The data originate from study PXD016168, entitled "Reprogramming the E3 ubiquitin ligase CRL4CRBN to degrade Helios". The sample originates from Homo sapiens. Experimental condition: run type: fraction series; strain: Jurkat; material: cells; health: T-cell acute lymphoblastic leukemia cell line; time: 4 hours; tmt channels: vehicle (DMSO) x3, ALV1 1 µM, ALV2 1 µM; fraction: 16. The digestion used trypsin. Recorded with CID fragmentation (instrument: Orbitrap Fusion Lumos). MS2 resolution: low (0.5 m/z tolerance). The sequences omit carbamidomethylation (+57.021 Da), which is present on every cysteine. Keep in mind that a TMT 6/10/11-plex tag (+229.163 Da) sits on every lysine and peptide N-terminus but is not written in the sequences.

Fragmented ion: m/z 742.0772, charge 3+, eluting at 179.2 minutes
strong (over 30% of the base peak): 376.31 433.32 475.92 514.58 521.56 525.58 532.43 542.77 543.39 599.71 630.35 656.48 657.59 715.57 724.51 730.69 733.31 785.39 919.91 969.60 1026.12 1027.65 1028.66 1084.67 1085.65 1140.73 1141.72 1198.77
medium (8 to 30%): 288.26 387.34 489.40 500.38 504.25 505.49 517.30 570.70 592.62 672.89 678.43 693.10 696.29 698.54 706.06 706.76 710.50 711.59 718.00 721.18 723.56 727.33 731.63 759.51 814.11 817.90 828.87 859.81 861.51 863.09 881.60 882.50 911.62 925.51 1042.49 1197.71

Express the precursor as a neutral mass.
The value is 2223.210 Da, the product of (m/z − 1.00728) and 3.

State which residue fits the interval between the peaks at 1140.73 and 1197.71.
The spacing of 56.98 matches glycine (G), whose residue mass is 57.02.

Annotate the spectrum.
288.26 is y2, 387.34 is y3, 500.38 is y4, 514.58 is y9 2+, 542.77 is y10 2+, 543.39 is b3, 592.62 is y11 2+, 599.71 is b9 2+, 656.48 is b4, 657.59 is b4 M+1, 724.51 is b12-H2O 2+, 733.31 is b12 2+, 759.51 is y6, 785.39 is y14 2+, 863.09 is b14 2+, 881.60 is b6, 919.91 is b15 2+, 1027.65 is y9, 1084.67 is y10, 1140.73 is b8, 1141.72 is b8 M+1, 1197.71 is b9

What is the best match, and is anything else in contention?
IAELPQCVGPGNCVLVLR (confidence 99%)

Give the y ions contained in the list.
y2, y3, y4, y6, y9, y10, y11 and y14.